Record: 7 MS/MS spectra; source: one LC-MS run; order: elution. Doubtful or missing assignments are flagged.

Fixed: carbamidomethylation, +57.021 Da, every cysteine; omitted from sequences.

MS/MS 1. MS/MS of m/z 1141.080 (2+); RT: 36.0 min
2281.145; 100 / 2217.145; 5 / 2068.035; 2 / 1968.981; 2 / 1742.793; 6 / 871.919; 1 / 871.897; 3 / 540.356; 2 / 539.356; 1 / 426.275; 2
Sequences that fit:
1. NVVLIPQSAHGTNPASAAM[+15.9949]AGMK - long shot, 30%
2. NVVLIPQSAHGTNPASAAMAGM[+15.9949]K - long shot, 30%
3. another sequence or form - toss-up, 40%
Positional isomers that this scan does not fully resolve.
Precursor neutral mass: 2280.145 Da
Annotated peaks for the first candidate:
1742.793  y18+
871.897  y18++
1968.981  y20+
2068.035  y21+
426.275  b4+
539.356  b5+
2281.145  prec+

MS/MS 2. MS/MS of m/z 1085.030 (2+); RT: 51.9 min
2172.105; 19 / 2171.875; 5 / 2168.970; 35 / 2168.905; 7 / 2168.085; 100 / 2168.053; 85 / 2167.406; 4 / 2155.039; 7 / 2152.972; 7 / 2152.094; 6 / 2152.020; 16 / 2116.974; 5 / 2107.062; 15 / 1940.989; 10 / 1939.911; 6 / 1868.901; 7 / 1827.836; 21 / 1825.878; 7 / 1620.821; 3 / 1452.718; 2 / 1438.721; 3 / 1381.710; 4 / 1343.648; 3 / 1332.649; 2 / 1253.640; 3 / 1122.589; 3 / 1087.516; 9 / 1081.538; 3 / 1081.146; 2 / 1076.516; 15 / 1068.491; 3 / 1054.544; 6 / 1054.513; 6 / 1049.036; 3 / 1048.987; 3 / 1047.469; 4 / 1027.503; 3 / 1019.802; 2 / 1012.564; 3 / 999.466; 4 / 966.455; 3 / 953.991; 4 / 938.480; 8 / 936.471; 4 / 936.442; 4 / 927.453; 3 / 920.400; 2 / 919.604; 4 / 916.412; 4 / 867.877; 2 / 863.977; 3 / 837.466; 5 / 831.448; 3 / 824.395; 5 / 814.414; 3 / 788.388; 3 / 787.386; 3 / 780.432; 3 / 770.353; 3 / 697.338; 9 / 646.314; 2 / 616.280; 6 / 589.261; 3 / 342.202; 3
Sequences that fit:
1. VAMQDATAQMALLQFM[+15.9949]QAGK - very likely, 90%
Mods: oxidation on M16
Intensity explained: 11%
Bond coverage: 7 of 19
Precursor neutral mass: 2168.045 Da
Annotated peaks:
697.338  y6+
938.480  y8+
1122.589  y10+
1253.640  y11+
1381.710  y12+
1452.718  y13+
616.280  b6+
916.412  b9+
1047.469  b10+
770.353  b8-H2O+
1076.516  prec-NH3++

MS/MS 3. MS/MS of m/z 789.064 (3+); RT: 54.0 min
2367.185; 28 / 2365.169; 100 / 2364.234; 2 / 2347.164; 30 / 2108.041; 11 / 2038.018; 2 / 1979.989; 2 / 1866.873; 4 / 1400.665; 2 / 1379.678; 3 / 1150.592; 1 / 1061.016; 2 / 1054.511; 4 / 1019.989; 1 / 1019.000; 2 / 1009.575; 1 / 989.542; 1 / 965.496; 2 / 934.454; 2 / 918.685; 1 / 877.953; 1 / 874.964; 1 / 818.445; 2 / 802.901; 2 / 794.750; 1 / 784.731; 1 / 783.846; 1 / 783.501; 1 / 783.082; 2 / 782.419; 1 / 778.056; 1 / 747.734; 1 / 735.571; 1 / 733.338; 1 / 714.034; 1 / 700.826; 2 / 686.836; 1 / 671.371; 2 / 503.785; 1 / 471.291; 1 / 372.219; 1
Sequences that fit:
1. EKAGLFDVSHMGQFFIEGPGAK - very likely, 90%
Mods: none
Intensity explained: 59%
Bond coverage: 10 of 21
Precursor neutral mass: 2364.170 Da
Annotated peaks:
372.219  y4+
671.371  y7+
818.445  y8+
965.496  y9+
1150.592  y11+
802.901  y15++
1866.873  y17+
1979.989  y18+
1019.000  y19++
2108.041  y20+
1054.511  y20++
1400.665  b13+
700.826  b13++
2365.169  prec+

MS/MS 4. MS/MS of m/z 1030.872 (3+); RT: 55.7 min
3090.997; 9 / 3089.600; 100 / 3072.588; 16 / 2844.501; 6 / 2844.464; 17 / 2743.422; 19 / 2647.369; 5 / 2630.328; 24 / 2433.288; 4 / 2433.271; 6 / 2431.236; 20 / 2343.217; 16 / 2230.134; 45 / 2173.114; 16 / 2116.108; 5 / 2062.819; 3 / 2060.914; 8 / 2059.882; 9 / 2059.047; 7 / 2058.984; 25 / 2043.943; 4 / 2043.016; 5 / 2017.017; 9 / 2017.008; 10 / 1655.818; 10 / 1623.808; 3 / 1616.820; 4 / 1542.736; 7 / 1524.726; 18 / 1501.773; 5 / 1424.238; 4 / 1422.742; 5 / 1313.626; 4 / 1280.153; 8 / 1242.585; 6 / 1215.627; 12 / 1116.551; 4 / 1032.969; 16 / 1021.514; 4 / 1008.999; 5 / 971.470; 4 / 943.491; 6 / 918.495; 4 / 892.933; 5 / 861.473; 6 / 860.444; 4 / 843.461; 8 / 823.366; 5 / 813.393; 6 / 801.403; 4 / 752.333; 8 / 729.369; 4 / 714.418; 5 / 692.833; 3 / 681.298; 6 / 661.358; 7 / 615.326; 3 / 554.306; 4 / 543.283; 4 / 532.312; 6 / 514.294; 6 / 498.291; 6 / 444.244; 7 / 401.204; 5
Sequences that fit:
1. VFTLAESLGGVESLANHPALMTHASIPAEK - very likely, 90%
Mods: none
Intensity explained: 36%
Bond coverage: 12 of 29
Precursor neutral mass: 3089.594 Da
Annotated peaks:
444.244  y4+
1616.820  y15+
2017.017  y19+
2116.108  y20+
2173.114  y21+
2230.134  y22+
2343.217  y23+
1215.627  y24++
1280.153  y25++
2630.328  y26+
2743.422  y27+
2844.464  y28+
1422.742  y28++
532.312  b5+
661.358  b6+
861.473  b8+
918.495  b9+
2647.369  b26+
843.461  b8-H2O+
401.204  int. LAES

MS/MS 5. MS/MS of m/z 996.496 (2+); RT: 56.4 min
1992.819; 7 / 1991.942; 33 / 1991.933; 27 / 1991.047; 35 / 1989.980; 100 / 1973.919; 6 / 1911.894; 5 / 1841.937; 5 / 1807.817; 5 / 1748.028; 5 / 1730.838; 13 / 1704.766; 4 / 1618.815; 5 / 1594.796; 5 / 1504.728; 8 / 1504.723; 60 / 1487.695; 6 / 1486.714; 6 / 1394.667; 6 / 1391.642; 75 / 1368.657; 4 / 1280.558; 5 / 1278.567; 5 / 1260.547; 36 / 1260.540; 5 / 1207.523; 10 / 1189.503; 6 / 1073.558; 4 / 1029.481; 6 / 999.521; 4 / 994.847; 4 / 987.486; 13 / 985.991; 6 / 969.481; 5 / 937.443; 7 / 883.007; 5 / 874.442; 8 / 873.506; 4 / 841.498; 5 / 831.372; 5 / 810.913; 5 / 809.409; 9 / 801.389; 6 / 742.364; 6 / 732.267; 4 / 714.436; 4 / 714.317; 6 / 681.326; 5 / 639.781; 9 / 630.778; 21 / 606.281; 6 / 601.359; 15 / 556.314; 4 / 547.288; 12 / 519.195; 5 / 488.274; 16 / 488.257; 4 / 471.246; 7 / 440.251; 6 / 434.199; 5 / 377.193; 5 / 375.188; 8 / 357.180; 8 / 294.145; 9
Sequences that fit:
1. YGAAAICNGGGGASAIIIENI - very likely, 90%
Mods: only the fixed ones
Intensity explained: 35%
Bond coverage: 7 of 20
Precursor neutral mass: 1990.977 Da
Annotated peaks:
375.188  y3+
488.274  y4+
601.359  y5+
714.436  y6+
434.199  b5+
547.288  b6+
1207.523  b14+
1278.567  b15+
1391.642  b16+
1504.723  b17+
357.180  y3-H2O+
471.246  y4-NH3+
1189.503  b14-H2O+
1260.540  b15-H2O+
1486.714  b17-H2O+
1487.695  b17-NH3+
987.486  prec-H2O++

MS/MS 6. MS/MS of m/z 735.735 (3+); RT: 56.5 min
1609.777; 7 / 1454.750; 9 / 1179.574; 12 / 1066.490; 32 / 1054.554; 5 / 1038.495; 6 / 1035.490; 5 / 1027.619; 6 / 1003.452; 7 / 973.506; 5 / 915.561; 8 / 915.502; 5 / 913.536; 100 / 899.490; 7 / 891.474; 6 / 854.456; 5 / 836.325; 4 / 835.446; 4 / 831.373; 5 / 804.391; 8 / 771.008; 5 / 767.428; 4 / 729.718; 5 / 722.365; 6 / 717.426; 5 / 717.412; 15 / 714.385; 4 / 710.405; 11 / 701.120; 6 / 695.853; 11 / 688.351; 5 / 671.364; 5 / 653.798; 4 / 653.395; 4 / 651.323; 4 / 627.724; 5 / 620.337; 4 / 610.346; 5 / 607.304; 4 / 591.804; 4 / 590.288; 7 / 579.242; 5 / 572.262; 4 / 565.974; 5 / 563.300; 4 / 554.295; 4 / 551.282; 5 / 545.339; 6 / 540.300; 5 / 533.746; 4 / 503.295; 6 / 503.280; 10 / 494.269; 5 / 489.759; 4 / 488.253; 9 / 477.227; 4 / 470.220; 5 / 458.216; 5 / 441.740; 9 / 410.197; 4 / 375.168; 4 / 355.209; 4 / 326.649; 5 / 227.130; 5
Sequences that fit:
1. LVM[+15.9949]QYATENIIPVTLELGGK - very likely, 90%
Mods: oxidation on M3
Intensity explained: 43%
Bond coverage: 8 of 19
Precursor neutral mass: 2204.183 Da
Annotated peaks:
503.280  y5+
717.412  y7+
913.536  y9+
488.253  b4+
651.323  b5+
722.365  b6+
1066.490  b9+
1179.574  b10+
1038.495  a9+
729.718  prec-H2O+++
375.168  int. VM[+15.9949]Q
540.300  int. PVTLE

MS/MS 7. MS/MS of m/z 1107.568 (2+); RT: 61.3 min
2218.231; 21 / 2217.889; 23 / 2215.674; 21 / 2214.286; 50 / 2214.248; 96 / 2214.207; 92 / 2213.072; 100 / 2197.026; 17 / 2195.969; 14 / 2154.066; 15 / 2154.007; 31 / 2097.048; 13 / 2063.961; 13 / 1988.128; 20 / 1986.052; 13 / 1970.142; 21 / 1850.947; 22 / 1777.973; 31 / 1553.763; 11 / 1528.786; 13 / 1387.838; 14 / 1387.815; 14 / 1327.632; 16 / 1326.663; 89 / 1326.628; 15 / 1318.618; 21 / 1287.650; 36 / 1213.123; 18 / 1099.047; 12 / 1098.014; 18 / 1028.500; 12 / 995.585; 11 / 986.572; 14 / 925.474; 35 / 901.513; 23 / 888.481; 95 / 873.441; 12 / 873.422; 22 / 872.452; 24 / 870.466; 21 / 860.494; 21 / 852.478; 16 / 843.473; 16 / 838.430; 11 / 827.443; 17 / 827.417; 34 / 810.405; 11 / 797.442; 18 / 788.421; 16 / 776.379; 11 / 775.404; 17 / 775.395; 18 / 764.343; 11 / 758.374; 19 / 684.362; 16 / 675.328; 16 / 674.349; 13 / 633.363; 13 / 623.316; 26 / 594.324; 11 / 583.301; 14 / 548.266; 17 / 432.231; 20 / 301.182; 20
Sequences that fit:
1. TGLFEINLPPMQPGSSIMPGK - very likely, 90%
Mods: none
Intensity explained: 22%
Bond coverage: 8 of 20
Precursor neutral mass: 2213.121 Da
Annotated peaks:
301.182  y3+
432.231  y4+
776.379  y8+
873.441  y9+
1326.663  y13+
1553.763  y15+
548.266  b5+
775.395  b7+
888.481  b8+
758.374  b7-NH3+
870.466  b8-H2O+
1099.047  prec-NH3++

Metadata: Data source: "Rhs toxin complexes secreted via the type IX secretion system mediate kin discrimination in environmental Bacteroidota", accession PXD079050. Species: Chryseobacterium nematophagum. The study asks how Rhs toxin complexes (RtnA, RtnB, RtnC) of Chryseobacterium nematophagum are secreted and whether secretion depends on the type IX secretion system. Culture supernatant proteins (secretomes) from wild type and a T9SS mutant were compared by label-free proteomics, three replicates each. Protease used: trypsin. What were the spectra measured on? timsTOF HT.